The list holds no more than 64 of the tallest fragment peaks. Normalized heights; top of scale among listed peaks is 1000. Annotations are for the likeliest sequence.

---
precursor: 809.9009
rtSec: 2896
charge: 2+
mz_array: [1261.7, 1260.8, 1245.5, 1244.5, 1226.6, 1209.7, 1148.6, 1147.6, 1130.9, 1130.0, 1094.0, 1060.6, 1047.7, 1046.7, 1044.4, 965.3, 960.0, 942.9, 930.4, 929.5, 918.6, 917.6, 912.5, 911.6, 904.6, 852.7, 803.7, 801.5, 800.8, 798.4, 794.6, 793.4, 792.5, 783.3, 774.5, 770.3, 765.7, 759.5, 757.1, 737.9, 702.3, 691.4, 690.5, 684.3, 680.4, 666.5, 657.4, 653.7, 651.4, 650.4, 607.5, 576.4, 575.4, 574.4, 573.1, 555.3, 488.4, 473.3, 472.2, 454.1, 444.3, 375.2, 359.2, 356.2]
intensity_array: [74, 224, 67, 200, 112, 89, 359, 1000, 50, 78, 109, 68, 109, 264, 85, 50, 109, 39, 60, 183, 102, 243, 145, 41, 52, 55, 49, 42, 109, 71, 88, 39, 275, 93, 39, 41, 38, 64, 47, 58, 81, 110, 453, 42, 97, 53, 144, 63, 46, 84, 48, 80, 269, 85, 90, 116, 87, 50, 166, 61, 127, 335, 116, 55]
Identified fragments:
m/z 1147.6: y10
m/z 690.5: y6
m/z 1148.6: y10 M+1
m/z 375.2: y3
m/z 575.4: y5
m/z 1046.7: y9
m/z 917.6: y8
m/z 1260.8: y11
m/z 1244.5: b12
m/z 929.5: b9
m/z 472.2: b5
m/z 912.5: b9-NH3
m/z 444.3: a5
m/z 359.2: b4
m/z 555.3: b6-H2O
m/z 1226.6: b12-H2O
m/z 691.4: y6 M+1
m/z 800.8: prec-H2O++
m/z 1047.7: y9 M+1
m/z 918.6: y8 M+1
m/z 488.4: y4
m/z 1044.4: b10
m/z 574.4: y10++
m/z 702.3: b7
m/z 576.4: y5 M+1
m/z 1261.7: y11 M+1
m/z 798.4: b8-H2O
m/z 1245.5: b12 M+1
m/z 454.1: b5-H2O
m/z 930.4: b9 M+1
m/z 666.5: y12++
m/z 473.3: b5 M+1
m/z 684.3: b7-H2O
m/z 911.6: b9-H2O
Best hit: N[+0.9840]GDAITENIN[+0.9840]SISLR (98%)
Mods: deamidation on N1 and deamidation on N10; Molecular formula: C66H111N19O28; Theoretical neutral mass: 1617.7846 Da; Intensity explained: 72%; Bonds covered: 9 of 14; Source protein: Uncharacterized protein (ACA1_045380, L8H297); Measured neutral mass: 1617.787 Da; Stretches of unproven order: N1-D3, N8-I9, S13-R15

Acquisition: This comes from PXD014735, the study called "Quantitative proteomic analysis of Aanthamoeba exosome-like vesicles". Taxon: Acanthamoeba castellanii. Recorded for this sample: strain: ATCC 30010; material: extracellular vesicles from culture supernatant; medium: PYG medium (proteose peptone yeast extract glucose); extract: exosome-like vesicle protein, trypsin digest, desalted. The peptides come from proteins digested with trypsin. Which instrument and fragmentation? LTQ Orbitrap and CID. The fragment scans are low resolution (about ±0.5 m/z).